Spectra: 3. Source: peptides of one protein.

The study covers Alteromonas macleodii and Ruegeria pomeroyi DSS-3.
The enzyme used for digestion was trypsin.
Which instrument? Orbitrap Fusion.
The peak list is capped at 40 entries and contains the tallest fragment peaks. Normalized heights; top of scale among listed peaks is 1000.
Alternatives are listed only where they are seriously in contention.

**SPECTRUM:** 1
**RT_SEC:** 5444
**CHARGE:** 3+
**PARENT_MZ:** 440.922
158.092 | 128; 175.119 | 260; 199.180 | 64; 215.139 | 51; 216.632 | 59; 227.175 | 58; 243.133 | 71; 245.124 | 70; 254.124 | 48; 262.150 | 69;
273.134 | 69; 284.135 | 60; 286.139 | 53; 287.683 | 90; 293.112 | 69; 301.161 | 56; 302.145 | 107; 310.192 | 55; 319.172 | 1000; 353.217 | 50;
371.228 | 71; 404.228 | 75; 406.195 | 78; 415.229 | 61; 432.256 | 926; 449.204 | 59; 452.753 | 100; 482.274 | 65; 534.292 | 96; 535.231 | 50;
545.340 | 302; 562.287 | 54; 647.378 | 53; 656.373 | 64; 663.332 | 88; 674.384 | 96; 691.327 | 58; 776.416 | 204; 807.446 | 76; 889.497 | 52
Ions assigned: 158.092 is y1-NH3+, 175.119 is y1+, 199.180 is int IL-CO, 215.139 is int LE-CO, 216.632 is y4++, 227.175 is int IL, 243.133 is int LE, 245.124 is y2-NH3+, 262.150 is y2+, 293.112 is int EY, 301.161 is y3-H2O+, 302.145 is y3-NH3+, 319.172 is y3+, 353.217 is b3-H2O+, 371.228 is b3+, 406.195 is int EYL, 415.229 is y4-NH3+, 432.256 is y4+, 534.292 is b4+, 545.340 is y5+, 647.378 is b5+, 656.373 is y6-H2O+, 674.384 is y6+, 776.416 is b6+, 889.497 is b7+
Rank 1: IKEYLEILGSR [almost certain, 99%]

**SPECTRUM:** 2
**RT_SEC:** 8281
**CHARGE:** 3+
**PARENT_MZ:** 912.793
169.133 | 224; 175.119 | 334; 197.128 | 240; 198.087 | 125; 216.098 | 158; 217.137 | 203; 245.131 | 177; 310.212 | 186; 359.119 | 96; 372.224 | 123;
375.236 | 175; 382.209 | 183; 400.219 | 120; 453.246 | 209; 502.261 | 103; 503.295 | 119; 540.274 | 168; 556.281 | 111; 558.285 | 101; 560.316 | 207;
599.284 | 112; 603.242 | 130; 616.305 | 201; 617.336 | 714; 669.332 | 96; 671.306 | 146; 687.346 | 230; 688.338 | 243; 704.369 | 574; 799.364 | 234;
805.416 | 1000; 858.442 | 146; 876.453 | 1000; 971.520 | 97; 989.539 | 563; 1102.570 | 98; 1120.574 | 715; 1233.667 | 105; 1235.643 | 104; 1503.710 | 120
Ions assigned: 169.133 is int PV-CO, 175.119 is y1+, 197.128 is int PV, 198.087 is b3-H2O+, 216.098 is b3+, 217.137 is int LM-CO, 245.131 is int LM, 310.212 is int PVL, 359.119 is int DDQ, 372.224 is a5+, 375.236 is y3+, 382.209 is b5-H2O+, 400.219 is b5+, 453.246 is b6-H2O+, 503.295 is y4+, 540.274 is b7-H2O+, 556.281 is int PVLMD, 558.285 is b7+, 560.316 is y5+, 617.336 is y6+, 671.306 is int PVLMDD, 687.346 is b8-H2O+, 704.369 is y7+, 805.416 is y8+, 858.442 is y9-H2O+, 876.453 is y9+, 971.520 is y10-H2O+, 989.539 is y10+, 1102.570 is y11-H2O+, 1120.574 is y11+, 1233.667 is y12+, 1503.710 is b15+
Rank 1: GGTLAASFPVLMDDQIMLATSGGQSIR [almost certain, 99%]

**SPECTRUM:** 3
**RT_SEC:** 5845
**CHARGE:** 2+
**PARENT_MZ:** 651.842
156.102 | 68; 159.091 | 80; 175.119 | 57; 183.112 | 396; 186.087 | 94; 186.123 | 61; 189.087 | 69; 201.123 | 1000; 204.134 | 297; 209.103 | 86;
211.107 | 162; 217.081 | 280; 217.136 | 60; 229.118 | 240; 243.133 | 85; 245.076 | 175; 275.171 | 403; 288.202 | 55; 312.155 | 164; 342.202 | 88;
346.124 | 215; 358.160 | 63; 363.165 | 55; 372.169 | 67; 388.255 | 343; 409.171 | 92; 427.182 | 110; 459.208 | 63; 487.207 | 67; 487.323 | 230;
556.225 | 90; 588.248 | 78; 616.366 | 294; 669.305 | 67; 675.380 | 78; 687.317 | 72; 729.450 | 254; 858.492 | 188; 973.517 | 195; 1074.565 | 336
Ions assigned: 186.123 is y2-H2O+, 189.087 is int TD-CO, 201.123 is a2+, 204.134 is y2+, 211.107 is b2-H2O+, 217.081 is int TD, 229.118 is b2+, 243.133 is int EL, 245.076 is int DE, 275.171 is y3+, 312.155 is b3-H2O+, 342.202 is int LEV, 346.124 is int TDE, 358.160 is int DEL, 388.255 is y4+, 427.182 is b4-H2O+, 459.208 is int TDEL, 487.323 is y5+, 556.225 is b5-H2O+, 616.366 is y6+, 669.305 is b6-H2O+, 687.317 is b6+, 729.450 is y7+, 858.492 is y8+, 973.517 is y9+, 1074.565 is y10+
Rank 1: EVTDELEVLAGK [almost certain, 99%]

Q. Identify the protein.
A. DNA gyrase subunit A (gyrA, Q5LRS4, Ruegeria pomeroyi).

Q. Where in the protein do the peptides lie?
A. EVTDELEVLAGK (479-490), IKEYLEILGSR (491-501), GGTLAASFPVLMDDQIMLATSGGQSIR (842-868).

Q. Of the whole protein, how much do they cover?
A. Coverage: 50 of 912 residues, 5%.